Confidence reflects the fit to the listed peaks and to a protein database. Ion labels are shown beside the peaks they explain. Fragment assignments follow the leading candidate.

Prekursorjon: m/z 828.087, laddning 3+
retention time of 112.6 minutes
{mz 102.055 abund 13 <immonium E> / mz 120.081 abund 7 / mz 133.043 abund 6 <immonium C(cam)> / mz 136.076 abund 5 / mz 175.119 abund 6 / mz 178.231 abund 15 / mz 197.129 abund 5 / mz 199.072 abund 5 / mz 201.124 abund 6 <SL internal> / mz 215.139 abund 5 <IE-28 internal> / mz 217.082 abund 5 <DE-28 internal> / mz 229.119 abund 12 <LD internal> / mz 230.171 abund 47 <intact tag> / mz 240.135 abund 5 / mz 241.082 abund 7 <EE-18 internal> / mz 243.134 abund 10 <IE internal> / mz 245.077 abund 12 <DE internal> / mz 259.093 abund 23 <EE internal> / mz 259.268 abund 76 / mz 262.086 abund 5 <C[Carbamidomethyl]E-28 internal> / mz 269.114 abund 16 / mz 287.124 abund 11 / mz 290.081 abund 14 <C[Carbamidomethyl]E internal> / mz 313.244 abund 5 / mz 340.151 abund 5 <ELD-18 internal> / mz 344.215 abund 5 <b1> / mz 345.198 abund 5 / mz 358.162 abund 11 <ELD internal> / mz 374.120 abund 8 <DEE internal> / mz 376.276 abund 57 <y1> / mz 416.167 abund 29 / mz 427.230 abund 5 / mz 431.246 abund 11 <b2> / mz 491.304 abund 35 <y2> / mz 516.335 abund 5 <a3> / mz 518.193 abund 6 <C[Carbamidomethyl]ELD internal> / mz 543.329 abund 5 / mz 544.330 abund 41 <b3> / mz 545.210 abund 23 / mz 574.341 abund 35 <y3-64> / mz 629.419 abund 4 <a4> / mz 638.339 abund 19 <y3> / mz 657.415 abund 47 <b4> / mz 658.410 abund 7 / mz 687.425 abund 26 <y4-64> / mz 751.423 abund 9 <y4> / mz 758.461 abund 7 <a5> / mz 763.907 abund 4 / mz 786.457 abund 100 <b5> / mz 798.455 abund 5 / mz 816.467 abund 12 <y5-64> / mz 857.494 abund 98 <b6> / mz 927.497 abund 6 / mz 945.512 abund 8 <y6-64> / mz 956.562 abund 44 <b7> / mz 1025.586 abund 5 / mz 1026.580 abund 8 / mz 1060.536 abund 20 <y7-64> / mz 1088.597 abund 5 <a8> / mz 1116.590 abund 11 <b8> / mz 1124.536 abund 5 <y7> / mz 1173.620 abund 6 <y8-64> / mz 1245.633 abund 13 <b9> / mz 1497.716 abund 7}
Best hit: [TMT6plex]-NSLIEAVC[Carbamidomethyl]ELDEELM[Oxidation]DK[TMT6plex] (prob. 0.99)
Modified residues: a TMT 6/10/11-plex tag on the N-terminus, carbamidomethylation on C8, oxidation on M15 and a TMT 6/10/11-plex tag on K17
Molecular formula: C99[13C]8H178N22[15N]2O38S2
Protein: Elongation factor G (fusA, P80868)
Location: 212-228
Protein's organism: Bacillus subtilis
Observed mass: 2481.239 Da

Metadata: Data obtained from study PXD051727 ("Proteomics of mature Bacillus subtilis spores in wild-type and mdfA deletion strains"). The biological material was derived from Bacillus subtilis PY79. The study asks how metabolic differentiation during sporulation, which depends on the mdfA (yjbA) gene, affects the proteome of mature Bacillus subtilis spores. Wild-type and mdfA deletion spores were labelled with two TMT10plex tags (129C and 130N), combined, and split into eight high-pH reversed-phase fractions. Sample conditions: strain: PY79; material: mature spores; extract: high pH reversed-phase peptide fraction; fraction: 1. The proteins were cleaved with trypsin. MS instrument: Orbitrap Fusion.